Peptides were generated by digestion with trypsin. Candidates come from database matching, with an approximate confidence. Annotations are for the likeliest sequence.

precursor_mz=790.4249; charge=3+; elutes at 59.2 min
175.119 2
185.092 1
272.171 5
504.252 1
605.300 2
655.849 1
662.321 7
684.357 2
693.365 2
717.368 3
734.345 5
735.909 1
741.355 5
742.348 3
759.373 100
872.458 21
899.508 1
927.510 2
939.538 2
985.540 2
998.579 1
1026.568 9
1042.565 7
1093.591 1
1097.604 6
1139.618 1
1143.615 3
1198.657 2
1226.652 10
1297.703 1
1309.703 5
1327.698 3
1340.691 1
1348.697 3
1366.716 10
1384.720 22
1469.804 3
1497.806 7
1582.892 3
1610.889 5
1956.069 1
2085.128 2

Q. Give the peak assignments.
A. y1+ at 175.119, b2+ at 185.092, y5+ at 504.252, y6+ at 605.300, y7+ at 662.321, b13-NH3++ at 684.357, b6+ at 717.368, y8-NH3+ at 742.348, y8+ at 759.373, y9+ at 872.458, a8+ at 899.508, b8+ at 927.510, y10+ at 985.540, a9+ at 998.579, b9+ at 1026.568, y11+ at 1042.565, b10+ at 1097.604, y12+ at 1143.615, a11+ at 1198.657, b11+ at 1226.652, b12+ at 1327.698, b13-H2O+ at 1366.716, b13+ at 1384.720, a14+ at 1469.804, b14+ at 1497.806, a15+ at 1582.892, b15+ at 1610.889, y19+ at 1956.069

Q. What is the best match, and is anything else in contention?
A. SPTQFRPLVAETGILPGTNGSAR (secure)

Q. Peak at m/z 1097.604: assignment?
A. For m/z 1097.604, the assignment is b10+: the first 10 residues (SPTQFRPLVA), charge 1+.

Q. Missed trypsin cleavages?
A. Missed cleavages: none.

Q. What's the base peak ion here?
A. The ion at m/z 759.373 is y8+, corresponding to the last 8 residues (PGTNGSAR), charge 1+.

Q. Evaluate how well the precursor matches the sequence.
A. From the calculated m/z, 790.4239, an error of +1.2 ppm follows.